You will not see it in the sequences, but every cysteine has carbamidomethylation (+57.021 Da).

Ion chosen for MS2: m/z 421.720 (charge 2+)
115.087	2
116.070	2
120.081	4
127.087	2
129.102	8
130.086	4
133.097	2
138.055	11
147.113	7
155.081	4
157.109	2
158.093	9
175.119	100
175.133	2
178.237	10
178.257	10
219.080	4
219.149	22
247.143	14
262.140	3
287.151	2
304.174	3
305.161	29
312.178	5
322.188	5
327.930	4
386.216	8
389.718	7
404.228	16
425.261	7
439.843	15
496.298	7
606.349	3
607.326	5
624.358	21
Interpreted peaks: 175.12: y1 +R | 312.18: y2 +H | 425.26: y3 +L | 496.30: y4 +A | 624.36: y5 +Q | 219.08: b2 +AM(ox) | 157.11: y1-18 | 158.09: y1-17 | 607.33: y5-17 | 155.08: b2-64 | 389.72: precursor-64^2 | 322.19: int. ALH
Ranking:
* AM(ox)QALHR | very high, 99%
Mods: oxidation on M2 | Chemical formula: C34H59N13O10S | Share of listed intensity explained: 49% | Bonds covered: 5 of 6 | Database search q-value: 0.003

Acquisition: Species of origin: Moorella thermoacetica ATCC 39073. The sample: strain: ATCC 39073. The protease here was trypsin. Acquired on Orbitrap Fusion Lumos with HCD.